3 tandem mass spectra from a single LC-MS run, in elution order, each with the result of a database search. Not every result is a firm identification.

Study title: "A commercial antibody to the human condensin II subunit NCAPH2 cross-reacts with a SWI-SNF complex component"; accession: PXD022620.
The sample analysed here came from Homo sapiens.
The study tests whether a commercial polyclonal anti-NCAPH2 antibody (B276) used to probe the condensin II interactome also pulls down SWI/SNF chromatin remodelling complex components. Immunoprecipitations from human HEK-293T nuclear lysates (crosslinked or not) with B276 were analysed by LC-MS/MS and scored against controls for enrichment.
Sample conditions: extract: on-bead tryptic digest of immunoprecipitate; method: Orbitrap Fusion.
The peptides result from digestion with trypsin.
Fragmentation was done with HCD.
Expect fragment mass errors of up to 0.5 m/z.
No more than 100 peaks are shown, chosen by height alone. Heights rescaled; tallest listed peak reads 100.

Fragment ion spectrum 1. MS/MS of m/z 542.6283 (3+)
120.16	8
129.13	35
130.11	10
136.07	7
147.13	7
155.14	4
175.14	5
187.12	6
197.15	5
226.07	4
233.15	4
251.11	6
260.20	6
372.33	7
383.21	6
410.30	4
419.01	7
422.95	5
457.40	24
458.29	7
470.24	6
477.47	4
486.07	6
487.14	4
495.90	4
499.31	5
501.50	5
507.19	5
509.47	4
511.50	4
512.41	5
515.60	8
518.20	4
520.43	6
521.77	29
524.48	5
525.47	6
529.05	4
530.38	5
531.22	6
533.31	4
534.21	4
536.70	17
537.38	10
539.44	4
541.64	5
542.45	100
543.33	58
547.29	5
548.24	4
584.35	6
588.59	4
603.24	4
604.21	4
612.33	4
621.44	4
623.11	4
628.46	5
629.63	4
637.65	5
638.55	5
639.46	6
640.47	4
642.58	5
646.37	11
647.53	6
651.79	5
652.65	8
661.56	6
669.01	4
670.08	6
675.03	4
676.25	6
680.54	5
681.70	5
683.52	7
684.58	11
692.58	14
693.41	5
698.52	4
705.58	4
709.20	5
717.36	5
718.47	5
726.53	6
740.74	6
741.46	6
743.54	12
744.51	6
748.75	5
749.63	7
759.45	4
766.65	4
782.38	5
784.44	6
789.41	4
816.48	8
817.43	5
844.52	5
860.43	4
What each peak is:
| m/z | ion |
|---|---|
| 147.13 | y1 |
| 676.25 | y6 |
| 789.41 | y7 |
| 860.43 | y8 |
| 499.31 | y9 2+ |
| 584.35 | y11 2+ |
| 692.58 | y13 2+ |
| 628.46 | b6 |
| 383.21 | b7 2+ |
| 539.44 | b10 2+ |
| 639.46 | b12 2+ |
| 129.13 | y1-H2O |
| 536.70 | precursor-H2O 3+ |
Best match: KITDGLHALQEASNK with an M+1 precursor, fairly confident

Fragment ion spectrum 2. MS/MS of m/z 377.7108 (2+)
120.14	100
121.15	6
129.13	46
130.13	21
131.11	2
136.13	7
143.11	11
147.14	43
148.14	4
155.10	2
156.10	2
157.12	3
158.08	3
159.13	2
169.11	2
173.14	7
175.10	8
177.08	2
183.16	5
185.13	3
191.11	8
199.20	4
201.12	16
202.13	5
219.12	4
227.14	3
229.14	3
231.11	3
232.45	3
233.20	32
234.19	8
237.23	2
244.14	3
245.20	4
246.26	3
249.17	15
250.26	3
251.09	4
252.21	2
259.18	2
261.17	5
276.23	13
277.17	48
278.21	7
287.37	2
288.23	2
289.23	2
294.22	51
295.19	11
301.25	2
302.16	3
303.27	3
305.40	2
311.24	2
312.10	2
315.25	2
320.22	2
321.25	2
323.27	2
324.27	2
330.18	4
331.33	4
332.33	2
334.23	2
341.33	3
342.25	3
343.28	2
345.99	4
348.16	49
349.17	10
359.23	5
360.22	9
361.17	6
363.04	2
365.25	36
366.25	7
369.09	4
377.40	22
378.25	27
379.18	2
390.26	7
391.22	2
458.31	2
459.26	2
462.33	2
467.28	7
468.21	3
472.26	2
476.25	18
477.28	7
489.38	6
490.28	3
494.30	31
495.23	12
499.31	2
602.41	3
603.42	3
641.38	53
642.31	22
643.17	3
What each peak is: no assignments
Best match: unidentified

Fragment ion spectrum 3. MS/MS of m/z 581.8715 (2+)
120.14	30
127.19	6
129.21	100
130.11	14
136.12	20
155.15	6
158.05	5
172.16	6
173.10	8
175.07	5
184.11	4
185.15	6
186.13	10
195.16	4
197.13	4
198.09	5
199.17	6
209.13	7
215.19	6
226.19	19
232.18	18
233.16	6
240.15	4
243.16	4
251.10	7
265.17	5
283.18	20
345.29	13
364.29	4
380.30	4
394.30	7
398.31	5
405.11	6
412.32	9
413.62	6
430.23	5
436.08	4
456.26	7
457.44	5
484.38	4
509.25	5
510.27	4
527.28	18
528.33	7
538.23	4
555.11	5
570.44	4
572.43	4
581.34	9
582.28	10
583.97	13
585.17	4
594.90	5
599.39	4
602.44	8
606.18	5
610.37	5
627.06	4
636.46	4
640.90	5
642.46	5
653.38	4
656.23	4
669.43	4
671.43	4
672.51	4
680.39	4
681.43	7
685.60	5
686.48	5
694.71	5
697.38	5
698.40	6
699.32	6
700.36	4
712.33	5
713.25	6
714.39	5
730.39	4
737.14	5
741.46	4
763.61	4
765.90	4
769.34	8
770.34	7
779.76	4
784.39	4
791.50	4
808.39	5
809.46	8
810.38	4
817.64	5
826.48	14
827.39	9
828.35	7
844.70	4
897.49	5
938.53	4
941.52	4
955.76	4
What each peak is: no assignments
Best match: no reliable match